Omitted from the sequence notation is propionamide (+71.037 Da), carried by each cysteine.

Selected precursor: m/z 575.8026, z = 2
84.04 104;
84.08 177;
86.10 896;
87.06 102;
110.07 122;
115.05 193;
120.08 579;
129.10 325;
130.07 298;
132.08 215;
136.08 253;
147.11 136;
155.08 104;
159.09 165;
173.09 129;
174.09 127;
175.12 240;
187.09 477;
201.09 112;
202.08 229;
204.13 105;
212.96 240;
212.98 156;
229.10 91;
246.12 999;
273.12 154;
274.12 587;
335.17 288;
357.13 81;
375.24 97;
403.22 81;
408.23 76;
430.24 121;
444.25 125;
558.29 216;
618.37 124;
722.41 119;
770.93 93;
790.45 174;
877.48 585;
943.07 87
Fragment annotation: {"y1 +K": 147.11, "y2 +G": 204.13, "y3 +M": 335.17, "y6 +LAV": 618.37, "y8 +TA": 790.45, "y9 +S": 877.48, "b2 +SW": 274.12, "y1-H2O": 129.10, "y9-H2O 2+": 430.24, "a2": 246.12, "int(TA-H2O)": 155.08, "int(TA)": 173.09, "K-NH3 immonium": 84.08, "L/I immonium": 86.10, "W immonium": 159.09}
Best match: SWSTALAVMGK
Match probability: 0.99
Mods: none; Elemental formula: C51H83N13O15S; Theoretical neutral mass: 1149.5852 Da; Explained intensity: 51%; Observed mass: 1149.591 Da; Order not shown by the fragments: S1-W2, T4-A5, L6-V8

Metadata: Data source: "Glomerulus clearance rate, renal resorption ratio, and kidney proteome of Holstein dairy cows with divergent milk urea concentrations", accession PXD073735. The sample is from Bos taurus. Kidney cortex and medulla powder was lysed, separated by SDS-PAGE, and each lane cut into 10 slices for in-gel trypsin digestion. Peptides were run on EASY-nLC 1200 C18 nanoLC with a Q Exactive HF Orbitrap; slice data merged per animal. Sample details: strain: German Holstein; material: kidney cortex and medulla; medium: total mixed ration, 15% crude protein. Protease: trypsin. Spectrometer: Q Exactive HF.